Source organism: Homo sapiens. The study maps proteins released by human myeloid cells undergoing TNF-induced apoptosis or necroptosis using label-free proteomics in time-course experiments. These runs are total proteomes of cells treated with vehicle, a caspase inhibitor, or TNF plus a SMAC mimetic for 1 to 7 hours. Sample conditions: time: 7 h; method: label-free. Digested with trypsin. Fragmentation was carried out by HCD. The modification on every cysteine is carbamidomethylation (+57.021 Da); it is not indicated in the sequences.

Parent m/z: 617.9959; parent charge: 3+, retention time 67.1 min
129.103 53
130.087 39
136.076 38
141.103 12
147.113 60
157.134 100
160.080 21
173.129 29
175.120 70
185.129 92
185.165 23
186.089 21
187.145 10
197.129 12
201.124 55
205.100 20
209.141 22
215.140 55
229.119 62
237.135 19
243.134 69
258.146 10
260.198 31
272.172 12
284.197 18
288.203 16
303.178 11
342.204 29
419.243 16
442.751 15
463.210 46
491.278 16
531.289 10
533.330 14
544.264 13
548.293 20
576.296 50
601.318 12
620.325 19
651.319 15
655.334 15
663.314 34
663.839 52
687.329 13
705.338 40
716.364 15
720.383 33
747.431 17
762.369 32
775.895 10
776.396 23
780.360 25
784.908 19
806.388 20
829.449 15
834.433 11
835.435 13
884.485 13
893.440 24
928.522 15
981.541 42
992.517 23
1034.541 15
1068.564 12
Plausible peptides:
* ALVELSGNSPHDVSSVLK (99%)
Calculated monoisotopic mass: 1850.9738 Da | Error: -4.3 ppm | Matched intensity: 58% | Backbone bonds with an ion: 12 of 17 | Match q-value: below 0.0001 | Protein match: GEM-interacting protein (GMIP, Q9P107) | Position in protein: 607-624 | Species: Homo sapiens | Observed mass: 1850.966 Da | Order not fixed by the main ion series: A1-L2, G7-N8, D12-V13, S14-V16
Fragment ions: 129.10: y1-H2O, 130.09: y1-NH3, 147.11: y1, 157.13: a2, 173.13: internal LS-CO, 185.13: b2, 201.12: internal LS, 215.14: y4-NH3++, 229.12: internal VE, 243.13: internal EL, 258.15: internal LSG, 260.20: y2, 284.20: b3, 342.20: internal LVE, 442.75: y8++, 491.28: y9++, 533.33: y5, 620.33: y12++, 651.32: b13-H2O++, 655.33: y13-NH3++, 663.84: y13++, 720.38: y14++, 747.43: y7, 775.90: y15-H2O++, 776.40: y15-NH3++, 784.91: y15++, 834.43: y16++, 884.49: y8, 981.54: y9, 1068.56: y10